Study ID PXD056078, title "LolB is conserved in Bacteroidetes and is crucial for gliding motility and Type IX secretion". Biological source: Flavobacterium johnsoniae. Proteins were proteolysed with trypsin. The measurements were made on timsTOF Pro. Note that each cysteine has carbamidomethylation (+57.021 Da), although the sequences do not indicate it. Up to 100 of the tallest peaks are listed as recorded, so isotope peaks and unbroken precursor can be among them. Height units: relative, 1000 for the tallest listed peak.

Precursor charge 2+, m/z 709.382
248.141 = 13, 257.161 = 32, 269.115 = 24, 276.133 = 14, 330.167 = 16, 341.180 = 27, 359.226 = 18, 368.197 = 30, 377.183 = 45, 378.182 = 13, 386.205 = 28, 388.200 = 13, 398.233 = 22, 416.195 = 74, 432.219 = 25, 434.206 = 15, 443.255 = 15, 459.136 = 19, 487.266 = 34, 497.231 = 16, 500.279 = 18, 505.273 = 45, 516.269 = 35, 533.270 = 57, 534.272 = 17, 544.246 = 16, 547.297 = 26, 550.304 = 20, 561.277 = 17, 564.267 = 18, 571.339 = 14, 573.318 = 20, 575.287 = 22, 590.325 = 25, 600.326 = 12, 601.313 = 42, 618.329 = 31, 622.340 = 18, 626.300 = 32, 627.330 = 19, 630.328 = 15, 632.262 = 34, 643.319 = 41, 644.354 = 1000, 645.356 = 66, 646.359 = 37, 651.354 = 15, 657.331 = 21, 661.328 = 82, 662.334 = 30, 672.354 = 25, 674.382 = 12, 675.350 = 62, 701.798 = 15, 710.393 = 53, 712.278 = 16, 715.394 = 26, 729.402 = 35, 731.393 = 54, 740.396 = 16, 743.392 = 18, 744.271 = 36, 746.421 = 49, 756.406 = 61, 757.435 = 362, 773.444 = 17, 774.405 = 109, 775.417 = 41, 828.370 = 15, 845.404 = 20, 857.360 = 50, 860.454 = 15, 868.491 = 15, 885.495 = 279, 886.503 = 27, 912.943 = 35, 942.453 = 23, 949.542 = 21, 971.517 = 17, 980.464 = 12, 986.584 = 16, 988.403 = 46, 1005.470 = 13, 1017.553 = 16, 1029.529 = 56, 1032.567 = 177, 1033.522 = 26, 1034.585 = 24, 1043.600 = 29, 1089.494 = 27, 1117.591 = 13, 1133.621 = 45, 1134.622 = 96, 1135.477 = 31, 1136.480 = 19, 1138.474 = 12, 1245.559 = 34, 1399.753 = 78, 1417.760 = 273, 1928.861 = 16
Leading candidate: VGGATFQIPMQIR
Confidence in the match: 99%
Molecular formula: C63H104N18O17S | Monoisotopic mass: 1416.7548 Da | Share of listed intensity explained: 61% | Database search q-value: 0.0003 | Protein's organism: Flavobacterium johnsoniae
Explained peaks: 248.141 -> internal FQ-28, 276.133 -> internal FQ, 368.197 -> b5-18, 377.183 -> internal TFQ, 386.205 -> b5, 443.255 -> y7(2+), 505.273 -> a6, 533.270 -> b6, 534.272 -> b6 13C, 547.297 -> y4, 622.340 -> y11-18(2+), 627.330 -> y5-17, 643.319 -> b7-18, 644.354 -> y5, 645.356 -> y5 13C, 646.359 -> y5 13C2, 661.328 -> b7, 662.334 -> b7 13C, 740.396 -> y6-17, 746.421 -> a8, 756.406 -> b8-18, 757.435 -> y6, 774.405 -> b8, 885.495 -> y7, 886.503 -> y7 13C, 1032.567 -> y8, 1133.621 -> y9, 1417.760 -> prec